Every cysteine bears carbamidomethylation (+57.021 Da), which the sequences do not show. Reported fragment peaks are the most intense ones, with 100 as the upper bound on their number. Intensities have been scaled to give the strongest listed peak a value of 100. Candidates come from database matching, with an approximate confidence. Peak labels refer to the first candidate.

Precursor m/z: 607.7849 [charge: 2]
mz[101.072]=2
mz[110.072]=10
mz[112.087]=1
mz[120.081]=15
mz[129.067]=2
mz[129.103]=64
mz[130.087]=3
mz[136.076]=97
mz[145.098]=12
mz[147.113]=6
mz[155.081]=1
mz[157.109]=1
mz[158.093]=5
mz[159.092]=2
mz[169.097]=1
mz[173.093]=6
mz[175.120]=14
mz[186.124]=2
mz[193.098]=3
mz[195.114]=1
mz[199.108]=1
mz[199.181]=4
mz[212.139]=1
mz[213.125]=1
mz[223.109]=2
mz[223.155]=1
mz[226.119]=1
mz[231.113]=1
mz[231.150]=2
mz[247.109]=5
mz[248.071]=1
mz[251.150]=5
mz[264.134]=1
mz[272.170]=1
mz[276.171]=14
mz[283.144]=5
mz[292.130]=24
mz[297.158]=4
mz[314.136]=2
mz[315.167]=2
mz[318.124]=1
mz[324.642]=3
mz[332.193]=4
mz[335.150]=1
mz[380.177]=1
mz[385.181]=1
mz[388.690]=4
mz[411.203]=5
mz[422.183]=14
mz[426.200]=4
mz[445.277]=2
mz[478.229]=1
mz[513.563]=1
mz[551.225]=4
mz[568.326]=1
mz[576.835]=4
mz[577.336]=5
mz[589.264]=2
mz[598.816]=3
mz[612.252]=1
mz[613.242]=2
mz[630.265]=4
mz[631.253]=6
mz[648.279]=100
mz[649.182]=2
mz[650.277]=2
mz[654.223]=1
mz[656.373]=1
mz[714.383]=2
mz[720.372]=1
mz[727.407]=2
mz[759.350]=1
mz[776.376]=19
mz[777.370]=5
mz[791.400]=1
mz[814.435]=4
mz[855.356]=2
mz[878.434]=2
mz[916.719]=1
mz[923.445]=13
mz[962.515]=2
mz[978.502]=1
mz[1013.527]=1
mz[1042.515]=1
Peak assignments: y1 +R at 175.12, y2 +C at 335.15, y3 +S at 422.18, y4 +E at 551.23, y5 +P at 648.28, y5++ at 324.64, y6 +K at 776.38, y6++ at 388.69, y7 +F at 923.45, b2 +AG at 129.07, b3 +Y at 292.13, y1-H2O at 157.11, y1-NH3 at 158.09, y2-NH3 at 318.12, y5-H2O at 630.27, y5-NH3 at 631.25, y6-NH3 at 759.35, y6-NH3++ at 380.18, a2 at 101.07, a3 at 264.13, internal SC at 248.07, internal FK at 276.17, internal PES at 314.14, immonium R-NH3 at 112.09, immonium F at 120.08, immonium Y at 136.08
Rank 1: AGYFKPESCR
Chance of being right: 0.99
Other possibilities: none found
Modified residues: only the fixed ones; Formula: C53H79N15O16S; Precursor error: +0.2 ppm; Matched intensity: 62%; Bond coverage: 8 of 9; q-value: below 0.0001; Source protein: Valine--tRNA ligase, mitochondrial (cyt-20, P28350); Residues: 156-165; Measured neutral mass: 1213.555 Da; Order not shown by the fragments: A1-G2

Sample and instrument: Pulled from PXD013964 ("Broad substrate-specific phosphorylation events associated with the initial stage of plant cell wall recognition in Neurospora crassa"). Biological source: Neurospora crassa. The sample: strain: FGSC 2489; genotype: wild type; medium: Vogel's salts, pre-grown on 2% sucrose; treatment: D-xylose; dose: 2 mM; time: 2 minute. Proteolysis: trypsin. The instrument used was Q Exactive.